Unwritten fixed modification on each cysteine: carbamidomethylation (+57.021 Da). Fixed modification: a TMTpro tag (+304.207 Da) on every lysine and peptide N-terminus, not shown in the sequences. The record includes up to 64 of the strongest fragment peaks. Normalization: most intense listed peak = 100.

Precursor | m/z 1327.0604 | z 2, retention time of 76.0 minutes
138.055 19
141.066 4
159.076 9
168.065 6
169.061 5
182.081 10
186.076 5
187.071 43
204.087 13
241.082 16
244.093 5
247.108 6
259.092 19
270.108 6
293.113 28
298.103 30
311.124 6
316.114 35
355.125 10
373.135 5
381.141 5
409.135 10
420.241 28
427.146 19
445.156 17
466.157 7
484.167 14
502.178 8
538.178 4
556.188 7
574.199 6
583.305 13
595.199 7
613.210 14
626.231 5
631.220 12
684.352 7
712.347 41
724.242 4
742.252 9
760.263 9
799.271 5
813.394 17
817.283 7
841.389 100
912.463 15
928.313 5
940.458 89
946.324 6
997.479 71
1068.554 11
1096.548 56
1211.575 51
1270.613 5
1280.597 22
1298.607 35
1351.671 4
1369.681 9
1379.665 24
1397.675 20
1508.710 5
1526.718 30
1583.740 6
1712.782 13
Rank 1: DYEEVGVDSVEGEGEEEGEEY, 0.99
PTMs: only the fixed ones; Elemental formula: C105[13C]7H162N22[15N]2O50; Calculated mass: 2652.1047 Da; Intensity explained: 79%; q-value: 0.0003; Observed mass: 2652.106 Da
Fragment matches: internal-EG-CO at 159.08, internal-EG-H2O at 169.06, y1 at 182.08, internal-EG at 187.07, internal-EE-H2O at 241.08, internal-GEG at 244.09, internal-EE at 259.09, y2-H2O at 293.11, internal-EGE-H2O at 298.10, y2 at 311.12, internal-EGE at 316.11, internal-EGEG at 373.14, b1 at 420.24, internal-EGEE at 445.16, b2 at 583.31, y5 at 626.23, a3 at 684.35, b3 at 712.35, a4 at 813.39, b4 at 841.39, a5 at 912.46, b5 at 940.46, b6 at 997.48, a7 at 1068.55, b7 at 1096.55, b8 at 1211.58, a9 at 1270.61, b9-H2O at 1280.60, b9 at 1298.61, a10 at 1369.68, b10-H2O at 1379.67, b10 at 1397.68, b11-H2O at 1508.71, b11 at 1526.72, b12 at 1583.74, b13 at 1712.78

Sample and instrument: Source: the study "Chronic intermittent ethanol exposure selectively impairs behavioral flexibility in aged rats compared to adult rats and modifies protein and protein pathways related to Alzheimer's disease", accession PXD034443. The sample material stems from Rattus norvegicus. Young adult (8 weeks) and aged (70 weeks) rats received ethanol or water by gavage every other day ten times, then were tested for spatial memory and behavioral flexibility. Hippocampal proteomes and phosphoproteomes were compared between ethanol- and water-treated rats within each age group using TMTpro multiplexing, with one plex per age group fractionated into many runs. Sample details: material: hippocampus; time: aged (70 weeks old at start); tmt mix: ethanol gavage and water gavage rats; fraction: 18. Digestion enzyme: trypsin. The data come from Q Exactive HF.